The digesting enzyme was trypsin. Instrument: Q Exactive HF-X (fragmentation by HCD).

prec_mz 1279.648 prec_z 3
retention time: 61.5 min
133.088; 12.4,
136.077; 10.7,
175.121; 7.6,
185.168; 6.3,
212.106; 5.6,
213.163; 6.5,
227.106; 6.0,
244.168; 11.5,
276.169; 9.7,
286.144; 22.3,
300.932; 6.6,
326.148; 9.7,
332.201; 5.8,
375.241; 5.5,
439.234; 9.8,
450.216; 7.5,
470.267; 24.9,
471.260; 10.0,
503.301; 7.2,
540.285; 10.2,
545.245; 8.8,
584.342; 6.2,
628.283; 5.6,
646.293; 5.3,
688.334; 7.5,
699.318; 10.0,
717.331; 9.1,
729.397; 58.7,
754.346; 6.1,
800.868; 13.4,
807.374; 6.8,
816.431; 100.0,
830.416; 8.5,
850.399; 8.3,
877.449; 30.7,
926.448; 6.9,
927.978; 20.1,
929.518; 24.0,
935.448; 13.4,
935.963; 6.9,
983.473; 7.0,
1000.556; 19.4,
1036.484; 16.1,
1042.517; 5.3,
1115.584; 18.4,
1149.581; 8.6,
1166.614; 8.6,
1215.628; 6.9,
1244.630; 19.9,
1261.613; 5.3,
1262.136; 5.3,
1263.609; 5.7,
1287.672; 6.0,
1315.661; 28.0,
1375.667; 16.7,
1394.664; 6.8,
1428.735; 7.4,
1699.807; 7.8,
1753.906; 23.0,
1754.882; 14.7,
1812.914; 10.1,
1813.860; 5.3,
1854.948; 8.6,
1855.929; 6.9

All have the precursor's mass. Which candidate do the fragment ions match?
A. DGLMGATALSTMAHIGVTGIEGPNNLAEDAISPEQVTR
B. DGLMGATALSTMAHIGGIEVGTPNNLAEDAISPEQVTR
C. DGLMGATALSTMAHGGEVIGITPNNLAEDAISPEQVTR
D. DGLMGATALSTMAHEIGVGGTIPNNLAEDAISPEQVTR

It is C, DGLMGATALSTMAHGGEVIGITPNNLAEDAISPEQVTR.

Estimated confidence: 0.99
Annotated peaks: y1 at 175.12 | internal VI-CO at 185.17 | internal PN at 212.11 | internal VI at 213.16 | internal PE at 227.11 | y2 at 276.17 | b3 at 286.14 | internal PNN at 326.15 | y3 at 375.24 | internal PNNL at 439.23 | y4 at 503.30 | b6 at 545.25 | b7-H2O at 628.28 | b7 at 646.29 | b8-H2O at 699.32 | b8 at 717.33 | y6 at 729.40 | b17++ at 800.87 | y7 at 816.43 | b9 at 830.42 | b18++ at 850.40 | y16++ at 877.45 | b20-H2O++ at 926.45 | y17++ at 927.98 | y8 at 929.52 | b20++ at 935.45 | y9 at 1000.56 | b22++ at 1042.52 | y10 at 1115.58 | y11 at 1244.63 | y12 at 1315.66 | y13 at 1428.74 | b18 at 1699.81 | y16 at 1753.91 | y17 at 1854.95